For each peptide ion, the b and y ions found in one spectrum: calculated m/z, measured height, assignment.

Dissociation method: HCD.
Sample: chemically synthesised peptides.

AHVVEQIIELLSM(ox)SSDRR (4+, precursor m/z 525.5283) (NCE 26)
BEGIN PEAKS
209.10, int 0.01 = b2
308.17, int 0.04 = b3
331.22, int 0.03 = y2
332.67, int 0.08 = b6²⁺
384.18, int 0.01 = y6²⁺
389.22, int 0.08 = b7²⁺
407.24, int 0.04 = b4
427.69, int 0.12 = y7²⁺
441.56, int 0.10 = y11³⁺
445.76, int 0.05 = b8²⁺
484.23, int 0.18 = y8²⁺
510.28, int 0.04 = b9²⁺
536.28, int 0.08 = b5
540.78, int 0.33 = y9²⁺
605.30, int 1.00 = y10²⁺
661.84, int 0.67 = y11²⁺
664.34, int 0.42 = b6
718.38, int 0.11 = y12²⁺
777.43, int 0.37 = b7
890.51, int 0.01 = b8
1019.55, int 0.03 = b9
END PEAKS

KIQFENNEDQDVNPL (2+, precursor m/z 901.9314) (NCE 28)
BEGIN PEAKS
229.15, int 1.00 = y2
242.19, int 0.02 = b2
343.20, int 0.19 = y3
370.24, int 0.05 = b3
502.25, int 0.01 = b8²⁺
517.31, int 0.02 = b4
559.76, int 0.01 = b9²⁺
623.79, int 0.01 = b10²⁺
646.36, int 0.04 = b5
681.30, int 0.06 = b11²⁺
685.35, int 0.01 = y6
730.84, int 0.01 = b12²⁺
760.40, int 0.02 = b6
787.86, int 0.01 = b13²⁺
874.44, int 0.02 = b7
1003.48, int 0.04 = b8
1118.51, int 0.04 = b9
1246.57, int 0.02 = b10
1361.60, int 0.04 = b11
1460.67, int 0.05 = b12
1574.71, int 0.04 = b13
END PEAKS

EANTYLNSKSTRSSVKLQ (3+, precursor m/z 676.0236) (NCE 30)
BEGIN PEAKS
147.08, int 0.51 = y1
201.09, int 0.19 = b2
260.16, int 0.24 = y2
315.13, int 0.15 = b3
388.26, int 0.10 = y3
416.18, int 0.12 = b4
459.77, int 0.02 = y8²⁺
487.32, int 0.02 = y4
503.29, int 0.14 = y9²⁺
567.34, int 0.08 = y10²⁺
579.24, int 0.03 = b5
610.85, int 0.20 = y11²⁺
667.87, int 0.73 = y12²⁺
692.33, int 0.02 = b6
724.41, int 1.00 = y13²⁺
805.95, int 0.75 = y14²⁺
819.91, int 0.03 = b15²⁺
856.47, int 0.37 = y15²⁺
883.96, int 0.10 = b16²⁺
913.49, int 0.35 = y16²⁺
940.50, int 0.13 = b17²⁺
949.01, int 0.04 = y17²⁺
1005.57, int 0.06 = y9
1133.66, int 0.02 = y10
1334.74, int 0.02 = y12
END PEAKS

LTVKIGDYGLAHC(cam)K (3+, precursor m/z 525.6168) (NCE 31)
BEGIN PEAKS
147.11, int 0.23 = y1
215.14, int 0.54 = b2
222.60, int 0.08 = y3²⁺
258.12, int 0.21 = y4²⁺
307.14, int 0.59 = y2
314.67, int 0.19 = y5²⁺
343.18, int 0.26 = y6²⁺
364.22, int 0.03 = b7²⁺
424.71, int 0.63 = y7²⁺
442.30, int 0.11 = b4
444.20, int 0.53 = y3
445.75, int 0.04 = b8²⁺
474.26, int 0.08 = b9²⁺
482.22, int 0.09 = y8²⁺
510.73, int 0.17 = y9²⁺
515.24, int 0.91 = y4
555.39, int 0.08 = b5
566.32, int 0.05 = b11²⁺
567.27, int 0.39 = y10²⁺
628.32, int 0.25 = y5
631.32, int 0.89 = y11²⁺
634.85, int 0.04 = b12²⁺
680.86, int 1.00 = y12²⁺
685.35, int 0.55 = y6
727.43, int 0.37 = b7
731.38, int 0.92 = y13²⁺
848.41, int 0.18 = y7
890.50, int 0.05 = b8
947.52, int 0.25 = b9
1020.46, int 0.29 = y9
1133.54, int 0.24 = y10
END PEAKS

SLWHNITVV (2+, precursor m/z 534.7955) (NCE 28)
BEGIN PEAKS
118.09, int 0.70 = y1
201.12, int 0.37 = b2
217.15, int 0.60 = y2
318.20, int 0.04 = y3
376.20, int 0.07 = b6²⁺
426.72, int 0.31 = b7²⁺
524.26, int 0.14 = b4
638.30, int 0.32 = b5
751.39, int 0.67 = b6
852.44, int 1.00 = b7
868.47, int 0.08 = y7
951.50, int 0.30 = b8
END PEAKS